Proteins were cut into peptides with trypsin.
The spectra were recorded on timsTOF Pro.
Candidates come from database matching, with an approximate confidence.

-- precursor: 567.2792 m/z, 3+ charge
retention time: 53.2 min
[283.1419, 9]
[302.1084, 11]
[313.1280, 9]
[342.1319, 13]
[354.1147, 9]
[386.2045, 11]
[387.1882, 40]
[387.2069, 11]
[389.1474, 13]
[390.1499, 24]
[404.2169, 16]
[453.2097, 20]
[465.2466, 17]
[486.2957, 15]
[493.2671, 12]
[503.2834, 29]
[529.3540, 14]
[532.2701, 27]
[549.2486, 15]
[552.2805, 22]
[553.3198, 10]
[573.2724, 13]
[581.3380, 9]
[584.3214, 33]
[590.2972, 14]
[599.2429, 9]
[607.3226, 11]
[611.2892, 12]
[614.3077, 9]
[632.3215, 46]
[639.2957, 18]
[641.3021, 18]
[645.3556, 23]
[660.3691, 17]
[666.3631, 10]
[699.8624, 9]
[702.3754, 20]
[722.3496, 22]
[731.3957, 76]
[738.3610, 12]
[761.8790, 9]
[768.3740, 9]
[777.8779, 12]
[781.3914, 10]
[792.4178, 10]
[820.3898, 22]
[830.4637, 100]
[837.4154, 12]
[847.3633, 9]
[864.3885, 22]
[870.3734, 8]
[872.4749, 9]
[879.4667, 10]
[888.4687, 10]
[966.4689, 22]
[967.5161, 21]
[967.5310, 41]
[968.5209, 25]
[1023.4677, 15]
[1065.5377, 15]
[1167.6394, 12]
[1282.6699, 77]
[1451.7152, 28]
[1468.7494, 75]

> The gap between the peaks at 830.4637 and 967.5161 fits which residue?
For a gap of 137.0524, the match is histidine (H), with residue mass 137.0589.

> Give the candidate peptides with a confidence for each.
GC(pam)WDSIHVVEVQEK
Estimated confidence: confident

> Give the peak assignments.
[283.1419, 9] n/a
[302.1084, 11] n/a
[313.1280, 9] n/a
[342.1319, 13] n/a
[354.1147, 9] n/a
[386.2045, 11] y3-H2O
[387.1882, 40] y3-NH3
[387.2069, 11] n/a
[389.1474, 13] int WDS
[390.1499, 24] n/a
[404.2169, 16] y3
[453.2097, 20] int DSIH
[465.2466, 17] int HVVE
[486.2957, 15] n/a
[493.2671, 12] n/a
[503.2834, 29] y4
[529.3540, 14] n/a
[532.2701, 27] n/a
[549.2486, 15] n/a
[552.2805, 22] n/a
[553.3198, 10] n/a
[573.2724, 13] n/a
[581.3380, 9] n/a
[584.3214, 33] y10^2
[590.2972, 14] n/a
[599.2429, 9] n/a
[607.3226, 11] n/a
[611.2892, 12] n/a
[614.3077, 9] y5-H2O
[632.3215, 46] y5
[639.2957, 18] n/a
[641.3021, 18] n/a
[645.3556, 23] n/a
[660.3691, 17] n/a
[666.3631, 10] n/a
[699.8624, 9] n/a
[702.3754, 20] n/a
[722.3496, 22] n/a
[731.3957, 76] y6
[738.3610, 12] n/a
[761.8790, 9] n/a
[768.3740, 9] n/a
[777.8779, 12] n/a
[781.3914, 10] n/a
[792.4178, 10] n/a
[820.3898, 22] n/a
[830.4637, 100] y7
[837.4154, 12] n/a
[847.3633, 9] n/a
[864.3885, 22] n/a
[870.3734, 8] n/a
[872.4749, 9] n/a
[879.4667, 10] n/a
[888.4687, 10] n/a
[966.4689, 22] n/a
[967.5161, 21] y8
[967.5310, 41] n/a
[968.5209, 25] y8 13C
[1023.4677, 15] n/a
[1065.5377, 15] n/a
[1167.6394, 12] y10
[1282.6699, 77] y11
[1451.7152, 28] y12-NH3
[1468.7494, 75] y12